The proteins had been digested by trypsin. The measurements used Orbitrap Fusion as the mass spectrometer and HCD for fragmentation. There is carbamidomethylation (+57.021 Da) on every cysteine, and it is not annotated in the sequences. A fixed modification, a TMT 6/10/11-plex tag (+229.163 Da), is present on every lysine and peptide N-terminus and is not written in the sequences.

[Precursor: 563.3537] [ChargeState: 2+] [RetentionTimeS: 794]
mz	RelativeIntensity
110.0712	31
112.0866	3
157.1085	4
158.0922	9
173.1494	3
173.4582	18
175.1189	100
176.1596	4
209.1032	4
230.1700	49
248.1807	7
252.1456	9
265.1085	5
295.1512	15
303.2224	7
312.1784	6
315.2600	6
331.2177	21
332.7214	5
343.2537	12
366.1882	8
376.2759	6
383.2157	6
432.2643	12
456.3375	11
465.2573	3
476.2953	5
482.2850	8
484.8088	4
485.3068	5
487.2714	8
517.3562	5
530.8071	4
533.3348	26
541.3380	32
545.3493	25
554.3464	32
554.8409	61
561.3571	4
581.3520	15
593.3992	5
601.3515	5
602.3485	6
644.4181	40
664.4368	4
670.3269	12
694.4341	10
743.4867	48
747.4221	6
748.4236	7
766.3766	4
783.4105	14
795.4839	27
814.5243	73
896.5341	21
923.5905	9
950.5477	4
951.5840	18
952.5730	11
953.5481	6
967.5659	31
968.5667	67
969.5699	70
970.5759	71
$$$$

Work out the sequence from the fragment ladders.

Precursor m/z = 563.3537, charge = 2+, neutral mass = 1124.693 Da.

From the C-terminus, the y series, with water plus one proton (19.018) as its origin:
y1 175.1189: +156.1011 = R
y2 312.1784: +137.0595 = H
y3 383.2157: +71.0373 = A
y4 482.2850: +99.0693 = V
y5 581.3520: +99.0670 = V
y6 694.4341: +113.0821 = L/I
y7 795.4839: +101.0498 = T
Intact peptide (MH+) less the final y ion: 330.22 = T with the terminal +229.16

b series from the N-terminal end, starting value H+ (1.007):
b1 331.2177: +330.2104 = T with the terminal +229.16
b2 432.2643: +101.0466 = T
b3 545.3493: +113.0850 = L/I
b4 644.4181: +99.0688 = V
b5 743.4867: +99.0686 = V
b6 814.5243: +71.0376 = A
b7 951.5840: +137.0597 = H
(MH+ - H2O) less the final b ion: 156.11 = R

With a calculated mass of 1124.687 Da, TTIVVAHR is the matched peptide. The masses do not tell L from I, so that choice is not read from the ladders.

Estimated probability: 99%
What each peak is: 175.1189: y1, 814.5243: b6, 554.8409: parent-17(2+), 230.1700: cleaved tag, 743.4867: b5, 644.4181: b4, 554.3464: parent-18(2+), 110.0712: imm. H, 795.4839: y7, 545.3493: b3, 331.2177: b1, 951.5840: b7, 581.3520: y5, 295.1512: y2-17, 432.2643: b2, 694.4341: y6, 158.0922: y1-17, 923.5905: a7, 366.1882: y3-17, 482.2850: y4, 303.2224: a1, 312.1784: y2, 383.2157: y3, 476.2953: b7(2+), 517.3562: a3, 209.1032: internal AH, 157.1085: y1-18, 465.2573: y4-17, 112.0866: imm. R-17